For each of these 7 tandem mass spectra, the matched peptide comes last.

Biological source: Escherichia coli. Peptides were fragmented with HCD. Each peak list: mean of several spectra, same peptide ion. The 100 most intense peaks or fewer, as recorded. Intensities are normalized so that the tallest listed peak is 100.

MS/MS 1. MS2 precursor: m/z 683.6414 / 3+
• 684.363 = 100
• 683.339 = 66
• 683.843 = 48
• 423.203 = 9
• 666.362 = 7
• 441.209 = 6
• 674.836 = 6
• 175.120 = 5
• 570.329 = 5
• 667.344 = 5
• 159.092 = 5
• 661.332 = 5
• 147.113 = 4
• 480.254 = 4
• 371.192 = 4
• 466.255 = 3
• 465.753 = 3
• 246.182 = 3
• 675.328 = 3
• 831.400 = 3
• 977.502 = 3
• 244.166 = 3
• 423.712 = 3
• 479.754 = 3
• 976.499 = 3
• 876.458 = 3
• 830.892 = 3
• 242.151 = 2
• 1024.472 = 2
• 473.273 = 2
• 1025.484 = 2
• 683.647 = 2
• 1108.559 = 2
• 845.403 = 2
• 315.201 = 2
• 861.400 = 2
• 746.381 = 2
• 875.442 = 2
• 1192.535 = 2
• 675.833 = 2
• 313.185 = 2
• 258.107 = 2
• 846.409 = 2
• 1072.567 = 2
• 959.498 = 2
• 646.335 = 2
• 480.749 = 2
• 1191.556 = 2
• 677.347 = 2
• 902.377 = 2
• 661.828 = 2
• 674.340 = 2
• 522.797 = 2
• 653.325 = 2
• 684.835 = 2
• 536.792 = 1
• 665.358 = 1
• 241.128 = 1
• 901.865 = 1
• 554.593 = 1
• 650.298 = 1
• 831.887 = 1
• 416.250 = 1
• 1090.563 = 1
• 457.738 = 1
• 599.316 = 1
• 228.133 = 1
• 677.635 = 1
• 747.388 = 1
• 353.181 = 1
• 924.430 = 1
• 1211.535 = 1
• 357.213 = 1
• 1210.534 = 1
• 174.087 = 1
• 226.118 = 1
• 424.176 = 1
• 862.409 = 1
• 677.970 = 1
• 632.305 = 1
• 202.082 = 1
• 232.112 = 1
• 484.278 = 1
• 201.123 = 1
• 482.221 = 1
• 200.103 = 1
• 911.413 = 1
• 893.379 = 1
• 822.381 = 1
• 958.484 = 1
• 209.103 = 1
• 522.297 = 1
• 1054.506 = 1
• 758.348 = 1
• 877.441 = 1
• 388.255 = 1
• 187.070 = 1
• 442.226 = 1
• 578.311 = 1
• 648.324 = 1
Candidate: NSWHAN(deam)KGEYDFSHEVK
Confidence: 95%
Mods: deamidation on N6
Protein match: D-2-hydroxyglutarate dehydrogenase (ydiJ, P77748)
Residues the ladder does not order: N1-S2, H4-K7, G8-E9, S13-E15
Assignments: y1 147.113 | y2 246.182 | y5 599.316 | y6 746.381 | y7 861.400 | y8 1024.472 | y10 1210.534 | y14^3+ 554.593 | y15^2+ 924.430 | b2 202.082 | y3-H2O 357.213 | y10-H2O 1192.535 | b15-H2O^2+ 893.379 | a2 174.087 | precursor-H2O^3+ 677.635 | precursor^3+ 683.647 | internal SWHA 482.221 | W immonium 159.092 | precursor-H2O^3+ isotope 677.970 | y6 isotope 747.388 | y7 isotope 862.409 | y8 isotope 1025.484 | y10 isotope 1211.535

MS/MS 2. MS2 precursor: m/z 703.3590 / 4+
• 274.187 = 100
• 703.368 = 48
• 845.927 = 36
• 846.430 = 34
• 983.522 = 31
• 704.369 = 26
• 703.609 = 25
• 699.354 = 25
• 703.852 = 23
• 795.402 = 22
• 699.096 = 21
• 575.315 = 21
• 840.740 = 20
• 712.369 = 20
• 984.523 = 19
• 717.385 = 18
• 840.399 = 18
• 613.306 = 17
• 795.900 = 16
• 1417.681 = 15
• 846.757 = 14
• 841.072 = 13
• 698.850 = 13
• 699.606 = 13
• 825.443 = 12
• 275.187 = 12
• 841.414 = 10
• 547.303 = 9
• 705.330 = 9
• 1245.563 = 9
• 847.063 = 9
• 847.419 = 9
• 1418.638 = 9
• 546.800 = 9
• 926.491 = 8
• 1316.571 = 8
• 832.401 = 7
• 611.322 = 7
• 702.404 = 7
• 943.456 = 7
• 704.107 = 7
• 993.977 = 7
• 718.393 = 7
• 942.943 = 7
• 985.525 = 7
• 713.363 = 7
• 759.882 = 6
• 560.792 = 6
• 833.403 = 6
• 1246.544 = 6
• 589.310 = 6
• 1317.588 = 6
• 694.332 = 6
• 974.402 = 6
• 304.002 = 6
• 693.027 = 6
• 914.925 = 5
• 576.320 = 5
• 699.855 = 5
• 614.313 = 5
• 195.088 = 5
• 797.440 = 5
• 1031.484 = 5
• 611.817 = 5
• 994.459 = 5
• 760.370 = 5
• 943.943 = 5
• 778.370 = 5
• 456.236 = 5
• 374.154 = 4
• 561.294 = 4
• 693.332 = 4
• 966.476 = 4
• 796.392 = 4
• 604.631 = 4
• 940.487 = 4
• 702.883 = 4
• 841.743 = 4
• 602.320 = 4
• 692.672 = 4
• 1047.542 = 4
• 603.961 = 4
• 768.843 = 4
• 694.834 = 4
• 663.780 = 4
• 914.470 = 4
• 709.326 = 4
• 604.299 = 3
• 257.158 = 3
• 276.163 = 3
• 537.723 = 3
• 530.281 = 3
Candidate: NGGRLDVLTGHTATNTRVDDGGTLDVR
Confidence: 90%
Mods: none
Protein match: Antigen 43 (flu, P39180)
Residues the ladder does not order: N1-D6, N15-D19, G21-D25, V26-R27
Assignments: y2 274.187 | y7 717.385 | y8 832.401 | y13 1417.681 | y13^2+ 709.326 | y14^2+ 759.882 | y15^2+ 795.402 | y16^2+ 845.927 | y17^2+ 914.470 | y18^2+ 942.943 | b6 613.306 | b7 712.369 | b8 825.443 | b9 926.491 | b10 983.522 | b11^2+ 560.792 | b12^2+ 611.322 | b20^2+ 1047.542 | y2-NH3 257.158 | y7-H2O 699.354 | b7-H2O 694.332 | b10-NH3 966.476 | b12-H2O^2+ 602.320 | precursor-H2O^4+ 698.850 | precursor-NH3^4+ 699.096 | internal GH 195.088 | y2 isotope 275.187 | b11^2+ isotope 561.294 | b12^2+ isotope 611.817 | b6 isotope 614.313 | b7 isotope 713.363 | y7 isotope 718.393 | y15^2+ isotope 795.900 | y15^2+ 2nd isotope 796.392 | y8 isotope 833.403 | y16^2+ isotope 846.430 | y18^2+ isotope 943.456 | y18^2+ 2nd isotope 943.943 | b10 isotope 984.523 | b10 2nd isotope 985.525

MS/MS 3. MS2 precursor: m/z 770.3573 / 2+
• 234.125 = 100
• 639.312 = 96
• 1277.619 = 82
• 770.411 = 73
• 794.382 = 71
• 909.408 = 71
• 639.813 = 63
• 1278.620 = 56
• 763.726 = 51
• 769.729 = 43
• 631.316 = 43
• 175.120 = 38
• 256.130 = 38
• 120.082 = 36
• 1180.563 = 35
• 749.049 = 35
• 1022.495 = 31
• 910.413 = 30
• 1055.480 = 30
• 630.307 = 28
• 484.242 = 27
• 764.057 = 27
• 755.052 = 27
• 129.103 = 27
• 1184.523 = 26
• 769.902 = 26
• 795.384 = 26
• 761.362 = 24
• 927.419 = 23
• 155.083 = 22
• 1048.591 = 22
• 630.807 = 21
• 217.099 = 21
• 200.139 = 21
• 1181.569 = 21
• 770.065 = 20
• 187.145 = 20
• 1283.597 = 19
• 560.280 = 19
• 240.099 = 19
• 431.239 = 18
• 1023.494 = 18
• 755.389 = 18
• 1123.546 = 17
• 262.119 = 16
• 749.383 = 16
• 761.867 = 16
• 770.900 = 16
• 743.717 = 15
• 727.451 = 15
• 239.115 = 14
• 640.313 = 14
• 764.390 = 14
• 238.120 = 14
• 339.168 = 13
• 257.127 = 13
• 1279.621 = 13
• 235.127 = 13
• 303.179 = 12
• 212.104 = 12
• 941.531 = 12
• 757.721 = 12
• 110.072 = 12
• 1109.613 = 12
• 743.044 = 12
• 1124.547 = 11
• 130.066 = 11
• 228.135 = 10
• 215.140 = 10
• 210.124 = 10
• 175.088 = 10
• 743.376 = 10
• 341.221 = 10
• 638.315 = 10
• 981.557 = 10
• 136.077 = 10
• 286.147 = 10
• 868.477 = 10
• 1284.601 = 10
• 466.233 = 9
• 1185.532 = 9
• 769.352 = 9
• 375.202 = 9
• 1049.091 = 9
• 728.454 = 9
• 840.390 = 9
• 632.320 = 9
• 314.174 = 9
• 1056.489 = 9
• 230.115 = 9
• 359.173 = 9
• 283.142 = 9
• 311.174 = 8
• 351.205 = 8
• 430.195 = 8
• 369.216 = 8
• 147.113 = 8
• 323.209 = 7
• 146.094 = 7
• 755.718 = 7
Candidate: N(deam)FPGTLDYAEQQR
Confidence: 99%
Mods: deamidation on N1
Protein match: Exodeoxyribonuclease I (sbcB, P04995)
Residues the ladder does not order: N1-F2
Assignments: y1 175.120 | y2 303.179 | y3 431.239 | y4 560.280 | y6 794.382 | y8 1022.495 | y9 1123.546 | y10 1180.563 | y11 1277.619 | y11^2+ 639.312 | b6 631.316 | b8 909.408 | y11-H2O^2+ 630.307 | precursor-H2O^2+ 761.362 | internal PGT-H2O 238.120 | internal PGT 256.130 | internal PGTL 369.216 | internal PGTLD 484.242 | F immonium 120.082 | Y immonium 136.077 | y11-H2O^2+ isotope 630.807 | b6 isotope 632.320 | y11^2+ isotope 639.813 | y11^2+ 2nd isotope 640.313 | precursor-H2O^2+ isotope 761.867 | y6 isotope 795.384 | b8 isotope 910.413 | y8 isotope 1023.494 | y9 isotope 1124.547 | y10 isotope 1181.569 | y11 isotope 1278.620 | y11 2nd isotope 1279.621

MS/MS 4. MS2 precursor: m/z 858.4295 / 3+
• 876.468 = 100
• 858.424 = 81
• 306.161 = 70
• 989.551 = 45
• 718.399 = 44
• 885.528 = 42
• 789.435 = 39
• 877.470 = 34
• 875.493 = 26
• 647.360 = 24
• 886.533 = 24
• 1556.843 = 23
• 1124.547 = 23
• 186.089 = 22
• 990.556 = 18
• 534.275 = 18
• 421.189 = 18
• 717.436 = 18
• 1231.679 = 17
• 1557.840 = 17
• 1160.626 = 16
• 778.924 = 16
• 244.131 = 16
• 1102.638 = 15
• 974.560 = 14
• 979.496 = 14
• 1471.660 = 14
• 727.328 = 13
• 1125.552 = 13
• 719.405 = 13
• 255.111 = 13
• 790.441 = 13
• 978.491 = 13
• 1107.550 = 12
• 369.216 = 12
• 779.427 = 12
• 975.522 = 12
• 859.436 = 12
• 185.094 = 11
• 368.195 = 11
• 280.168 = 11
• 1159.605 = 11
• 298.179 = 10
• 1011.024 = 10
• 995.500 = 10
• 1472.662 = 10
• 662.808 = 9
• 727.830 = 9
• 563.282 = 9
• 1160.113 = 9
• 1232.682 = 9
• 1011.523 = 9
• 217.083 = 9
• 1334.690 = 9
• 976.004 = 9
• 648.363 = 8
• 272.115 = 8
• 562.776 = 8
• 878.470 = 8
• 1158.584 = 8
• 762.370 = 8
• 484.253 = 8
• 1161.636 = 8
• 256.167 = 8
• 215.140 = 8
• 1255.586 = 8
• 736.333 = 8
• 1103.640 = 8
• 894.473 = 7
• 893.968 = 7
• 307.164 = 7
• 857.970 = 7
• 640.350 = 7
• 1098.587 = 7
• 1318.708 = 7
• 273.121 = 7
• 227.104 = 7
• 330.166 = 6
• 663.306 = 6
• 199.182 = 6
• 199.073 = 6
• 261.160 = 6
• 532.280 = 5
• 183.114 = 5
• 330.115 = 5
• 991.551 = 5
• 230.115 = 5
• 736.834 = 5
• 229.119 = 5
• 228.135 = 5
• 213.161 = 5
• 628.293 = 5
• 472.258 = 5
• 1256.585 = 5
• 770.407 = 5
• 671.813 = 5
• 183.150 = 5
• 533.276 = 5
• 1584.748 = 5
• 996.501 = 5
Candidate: NASLFNKGYEMSELLSAALLDMR
Confidence: 99%
Mods: none
Protein match: Dipeptidyl carboxypeptidase (dcp, P24171)
Residues the ladder does not order: N1-A2, S3-F5, N6-Y9, M22-R23
Assignments: y2 306.161 | y3 421.189 | y4 534.275 | y5 647.360 | y6 718.399 | y7 789.435 | y8 876.468 | y9 989.551 | y10 1102.638 | y11 1231.679 | y12 1318.708 | b2 186.089 | b5 533.276 | b9 995.500 | b10 1124.547 | b10^2+ 562.776 | b11 1255.586 | b11^2+ 628.293 | b12^2+ 671.813 | b13 1471.660 | b13^2+ 736.333 | b14 1584.748 | b3-H2O 255.111 | b4-H2O 368.195 | b12-H2O^2+ 662.808 | b13-H2O^2+ 727.328 | precursor^3+ 858.424 | internal SE-H2O 199.073 | internal SE 217.083 | internal LD 229.119 | internal SAA 230.115 | internal AAL 256.167 | internal LF 261.160 | internal SEL 330.166 | y2 isotope 307.164 | b10^2+ isotope 563.282 | y5 isotope 648.363 | b12-H2O^2+ isotope 663.306 | y6 isotope 719.405 | b13-H2O^2+ isotope 727.830 | b13^2+ isotope 736.834 | y7 isotope 790.441 | y8 isotope 877.470 | y8 2nd isotope 878.470 | y9 isotope 990.556 | y9 2nd isotope 991.551 | b9 isotope 996.501 | y10 isotope 1103.640 | b10 isotope 1125.552 | y11 isotope 1232.682 | b11 isotope 1256.585 | b13 isotope 1472.662

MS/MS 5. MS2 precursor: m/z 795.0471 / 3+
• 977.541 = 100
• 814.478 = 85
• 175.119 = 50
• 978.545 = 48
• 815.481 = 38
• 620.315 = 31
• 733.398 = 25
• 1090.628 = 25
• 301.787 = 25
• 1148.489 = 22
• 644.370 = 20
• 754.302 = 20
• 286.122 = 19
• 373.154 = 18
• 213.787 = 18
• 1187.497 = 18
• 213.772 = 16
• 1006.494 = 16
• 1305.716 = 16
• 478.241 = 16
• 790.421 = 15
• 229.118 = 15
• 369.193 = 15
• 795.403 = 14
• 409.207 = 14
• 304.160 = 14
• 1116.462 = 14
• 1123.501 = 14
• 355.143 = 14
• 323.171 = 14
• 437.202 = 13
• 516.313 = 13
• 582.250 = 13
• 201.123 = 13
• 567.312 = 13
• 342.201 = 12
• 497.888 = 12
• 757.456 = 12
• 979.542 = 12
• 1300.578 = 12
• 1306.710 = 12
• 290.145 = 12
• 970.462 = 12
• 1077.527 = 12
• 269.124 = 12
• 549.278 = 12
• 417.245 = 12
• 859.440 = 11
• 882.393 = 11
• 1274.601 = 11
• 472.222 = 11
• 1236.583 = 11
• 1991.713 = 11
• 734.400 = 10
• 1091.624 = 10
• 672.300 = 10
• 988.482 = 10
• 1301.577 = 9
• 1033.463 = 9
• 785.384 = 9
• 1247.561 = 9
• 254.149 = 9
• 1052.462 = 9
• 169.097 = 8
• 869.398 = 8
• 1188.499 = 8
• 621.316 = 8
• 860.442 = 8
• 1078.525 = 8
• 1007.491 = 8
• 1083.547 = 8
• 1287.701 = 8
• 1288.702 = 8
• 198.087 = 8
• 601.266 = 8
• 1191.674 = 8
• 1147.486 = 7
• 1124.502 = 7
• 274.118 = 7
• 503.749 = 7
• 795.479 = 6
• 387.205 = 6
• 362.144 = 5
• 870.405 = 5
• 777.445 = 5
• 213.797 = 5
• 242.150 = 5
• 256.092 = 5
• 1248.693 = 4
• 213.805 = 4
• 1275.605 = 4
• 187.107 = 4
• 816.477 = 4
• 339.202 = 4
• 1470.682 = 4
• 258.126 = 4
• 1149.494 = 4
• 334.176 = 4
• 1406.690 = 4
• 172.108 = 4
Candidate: PGMSVEAIQGIIASM(ox)KGDYEDR
Confidence: 99%
Mods: oxidation on M15
Protein match: Pole-localizer protein TmaR (tmaR, P0A8M6)
Residues the ladder does not order: P1-M3, S14-M15, G17-D18, Y19-E20
Assignments: y1 175.119 | y2 290.145 | y4 582.250 | y6 754.302 | y7 882.393 | y9 1116.462 | y10 1187.497 | y11 1300.578 | y13 1470.682 | b3 286.122 | b4 373.154 | b5 472.222 | b6 601.266 | b7 672.300 | b8 785.384 | b10 970.462 | b11 1083.547 | y9-CH4SO 1052.462 | y10-CH4SO 1123.501 | y11-CH4SO 1236.583 | y13-CH4SO 1406.690 | b4-H2O 355.143 | a3 258.126 | y10-CH4SO isotope 1124.502 | y10 isotope 1188.499 | y11 isotope 1301.577

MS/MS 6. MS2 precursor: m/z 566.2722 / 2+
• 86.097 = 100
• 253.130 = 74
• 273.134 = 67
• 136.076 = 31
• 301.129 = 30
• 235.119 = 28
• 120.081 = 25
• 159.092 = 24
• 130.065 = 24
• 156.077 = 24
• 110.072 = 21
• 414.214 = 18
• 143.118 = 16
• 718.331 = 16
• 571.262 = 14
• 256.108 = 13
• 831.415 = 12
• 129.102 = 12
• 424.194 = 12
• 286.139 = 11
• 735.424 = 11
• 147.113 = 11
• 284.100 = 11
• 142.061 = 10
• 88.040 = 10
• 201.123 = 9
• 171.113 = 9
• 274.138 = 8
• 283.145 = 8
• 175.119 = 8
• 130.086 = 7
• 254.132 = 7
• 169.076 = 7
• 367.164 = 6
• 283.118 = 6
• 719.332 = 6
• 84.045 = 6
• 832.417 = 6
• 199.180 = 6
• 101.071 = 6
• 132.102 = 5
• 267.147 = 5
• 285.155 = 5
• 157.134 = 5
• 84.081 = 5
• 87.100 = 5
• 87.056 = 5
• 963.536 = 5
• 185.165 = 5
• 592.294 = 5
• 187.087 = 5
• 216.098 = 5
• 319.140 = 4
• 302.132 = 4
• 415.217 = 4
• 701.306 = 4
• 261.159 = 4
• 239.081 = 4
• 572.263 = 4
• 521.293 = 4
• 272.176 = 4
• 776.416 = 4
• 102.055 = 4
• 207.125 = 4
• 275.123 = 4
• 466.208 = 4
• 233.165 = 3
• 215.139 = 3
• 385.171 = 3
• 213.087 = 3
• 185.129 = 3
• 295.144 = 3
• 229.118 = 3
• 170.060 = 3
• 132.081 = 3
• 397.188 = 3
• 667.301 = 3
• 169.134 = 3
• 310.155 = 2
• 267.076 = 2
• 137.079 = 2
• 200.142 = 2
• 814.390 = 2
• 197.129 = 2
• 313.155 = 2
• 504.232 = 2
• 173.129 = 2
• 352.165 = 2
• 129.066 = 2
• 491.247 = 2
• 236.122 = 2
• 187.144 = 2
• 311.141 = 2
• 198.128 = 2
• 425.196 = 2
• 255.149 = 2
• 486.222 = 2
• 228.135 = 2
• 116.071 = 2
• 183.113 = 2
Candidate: NWLFFGNPH
Confidence: 99%
Mods: none
Protein match: Sulfite reductase [NADPH] flavoprotein alpha-component (cysJ, P38038)
Residues the ladder does not order: N1-W2, G6-N7
Assignments: y1 156.077 | y2 253.130 | y4 424.194 | y5 571.262 | y6 718.331 | y7 831.415 | b2 301.129 | b3 414.214 | y2-H2O 235.119 | y6-NH3 701.306 | y7-NH3 814.390 | b2-H2O 283.118 | b2-NH3 284.100 | b3-NH3 397.188 | a1 87.056 | a2 273.134 | internal LF-CO 233.165 | internal LF 261.159 | internal FF-CO 267.147 | internal FF 295.144 | internal FGN 319.140 | internal FFG 352.165 | internal FFGN 466.208 | L/I immonium 86.097 | H immonium 110.072 | F immonium 120.081 | W immonium 159.092 | L/I immonium isotope 87.100 | y2-H2O isotope 236.122 | y2 isotope 254.132 | a2 isotope 274.138 | b2 isotope 302.132 | b3 isotope 415.217 | y4 isotope 425.196 | y5 isotope 572.263 | y6 isotope 719.332 | y7 isotope 832.417

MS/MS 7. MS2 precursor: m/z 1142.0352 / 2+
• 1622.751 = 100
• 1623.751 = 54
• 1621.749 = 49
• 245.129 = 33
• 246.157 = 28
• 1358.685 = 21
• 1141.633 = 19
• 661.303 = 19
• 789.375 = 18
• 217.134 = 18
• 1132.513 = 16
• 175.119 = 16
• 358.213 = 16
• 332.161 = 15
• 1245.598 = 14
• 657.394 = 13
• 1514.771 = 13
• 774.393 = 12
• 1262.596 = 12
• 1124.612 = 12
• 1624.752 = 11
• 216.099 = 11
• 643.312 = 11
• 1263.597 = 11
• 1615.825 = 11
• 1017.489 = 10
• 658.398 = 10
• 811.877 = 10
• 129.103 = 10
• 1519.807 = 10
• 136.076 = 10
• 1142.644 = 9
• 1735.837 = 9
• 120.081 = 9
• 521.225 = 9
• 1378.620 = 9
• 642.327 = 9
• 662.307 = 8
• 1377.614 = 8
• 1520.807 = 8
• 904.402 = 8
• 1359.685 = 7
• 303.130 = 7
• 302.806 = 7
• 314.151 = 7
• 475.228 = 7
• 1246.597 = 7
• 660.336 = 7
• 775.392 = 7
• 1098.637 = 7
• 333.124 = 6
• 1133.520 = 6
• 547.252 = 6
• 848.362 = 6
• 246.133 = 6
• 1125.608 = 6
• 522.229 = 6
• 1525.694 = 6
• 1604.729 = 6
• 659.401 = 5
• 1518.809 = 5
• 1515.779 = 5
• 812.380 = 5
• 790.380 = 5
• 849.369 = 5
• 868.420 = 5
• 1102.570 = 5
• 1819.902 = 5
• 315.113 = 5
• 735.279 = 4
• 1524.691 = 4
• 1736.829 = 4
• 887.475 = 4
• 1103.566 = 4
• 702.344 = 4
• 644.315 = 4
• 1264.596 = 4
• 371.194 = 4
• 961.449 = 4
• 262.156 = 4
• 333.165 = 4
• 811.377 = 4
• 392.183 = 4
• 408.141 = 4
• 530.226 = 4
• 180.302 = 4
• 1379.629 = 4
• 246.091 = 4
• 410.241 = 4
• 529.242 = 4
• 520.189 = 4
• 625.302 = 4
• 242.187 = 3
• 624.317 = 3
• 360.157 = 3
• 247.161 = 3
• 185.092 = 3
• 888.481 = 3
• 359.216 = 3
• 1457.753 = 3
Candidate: MNSMGFTGVLIDLDSPESVDR
Confidence: 99%
Mods: none
Protein match: Uncharacterized oxidoreductase YbbO (ybbO, P0AFP4)
Residues the ladder does not order: M1-N2, G5-F6, P16-D20
Assignments: y1 175.119 | y6 702.344 | y7 789.375 | y8 904.402 | y9 1017.489 | y10 1132.513 | y11 1245.598 | y12 1358.685 | y13 1457.753 | y14 1514.771 | y15 1615.825 | y17 1819.902 | b2 246.091 | b3 333.124 | b3-H2O 315.113 | F immonium 120.081 | y7 isotope 790.380 | y10 isotope 1133.520 | y11 isotope 1246.597 | y12 isotope 1359.685 | y14 isotope 1515.779